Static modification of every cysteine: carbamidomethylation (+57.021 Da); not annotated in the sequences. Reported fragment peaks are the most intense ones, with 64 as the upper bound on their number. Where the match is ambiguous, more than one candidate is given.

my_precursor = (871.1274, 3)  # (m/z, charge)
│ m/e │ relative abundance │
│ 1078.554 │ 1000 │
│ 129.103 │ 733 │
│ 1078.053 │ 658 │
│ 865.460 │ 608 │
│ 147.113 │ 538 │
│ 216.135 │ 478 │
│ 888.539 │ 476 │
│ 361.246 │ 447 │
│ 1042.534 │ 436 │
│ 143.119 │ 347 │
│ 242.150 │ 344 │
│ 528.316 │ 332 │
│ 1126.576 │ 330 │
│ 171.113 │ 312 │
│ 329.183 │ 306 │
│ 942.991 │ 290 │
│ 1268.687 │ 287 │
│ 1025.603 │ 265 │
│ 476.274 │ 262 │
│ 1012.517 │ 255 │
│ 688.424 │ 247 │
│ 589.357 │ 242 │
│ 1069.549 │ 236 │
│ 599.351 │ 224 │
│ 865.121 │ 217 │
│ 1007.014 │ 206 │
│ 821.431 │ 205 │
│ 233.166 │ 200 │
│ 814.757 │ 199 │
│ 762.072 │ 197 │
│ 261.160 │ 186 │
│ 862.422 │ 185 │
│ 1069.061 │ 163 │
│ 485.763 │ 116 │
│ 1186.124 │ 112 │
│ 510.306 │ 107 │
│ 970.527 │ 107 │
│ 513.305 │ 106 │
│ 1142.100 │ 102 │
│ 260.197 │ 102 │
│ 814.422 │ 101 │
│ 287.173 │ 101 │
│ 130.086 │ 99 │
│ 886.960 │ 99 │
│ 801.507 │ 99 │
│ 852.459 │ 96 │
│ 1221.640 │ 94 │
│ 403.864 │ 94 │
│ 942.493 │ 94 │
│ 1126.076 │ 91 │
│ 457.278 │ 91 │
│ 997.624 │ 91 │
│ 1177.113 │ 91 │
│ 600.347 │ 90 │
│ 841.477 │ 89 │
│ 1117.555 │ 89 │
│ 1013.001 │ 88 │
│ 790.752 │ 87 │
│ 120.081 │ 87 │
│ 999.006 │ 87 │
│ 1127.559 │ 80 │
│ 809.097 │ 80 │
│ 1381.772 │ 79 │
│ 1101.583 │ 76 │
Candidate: GLASKAAELEMELNEHSLVIDTLK
Match confidence: 0.99
Mods: none; Elemental formula: C113H191N29O39S; Precursor mass error: +1.1 ppm; Intensity explained: 81%; Cleavages seen: 20 of 23; Source protein: Prefoldin subunit 2 (PFDN2, Q9UHV9); Residues: 39-62; Residues whose order the peaks leave open: G1-L2, M11-E12, N14-E15
Peak assignments:
* 147.113 = y(1)+
* 260.197 = y(2)+
* 361.246 = y(3)+
* 476.274 = y(4)+
* 589.357 = y(5)+
* 688.424 = y(6)+
* 801.507 = y(7)+
* 888.539 = y(8)+
* 1025.603 = y(9)+
* 513.305 = y(9)++
* 1268.687 = y(11)+
* 1381.772 = y(12)+
* 821.431 = y(14)++
* 942.493 = y(16)++
* 1007.014 = y(17)++
* 1042.534 = y(18)++
* 1078.053 = y(19)++
* 1142.100 = y(20)++
* 790.752 = y(21)+++
* 814.422 = y(22)+++
* 171.113 = b(2)+
* 242.150 = b(3)+
* 329.183 = b(4)+
* 457.278 = b(5)+
* 528.316 = b(6)+
* 599.351 = b(7)+
* 841.477 = b(9)+
* 970.527 = b(10)+
* 485.763 = b(10)++
* 862.422 = b(16)++
* 1126.076 = b(21)++
* 129.103 = y(1)-H2O+
* 130.086 = y(1)-NH3+
* 1069.549 = y(19)-NH3++
* 1177.113 = y(21)-NH3++
* 510.306 = b(6)-H2O+
* 1117.555 = b(21)-NH3++
* 143.119 = a(2)+
* 865.121 = prec-H2O+++
* 865.460 = prec-NH3+++
* 216.135 = SK internal
* 287.173 = ASK internal
* 814.757 = y(22)+++ isotope
* 1078.554 = y(19)++ isotope

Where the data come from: The sample derives from Homo sapiens. For digestion, trypsin was used. Dissociation method: HCD.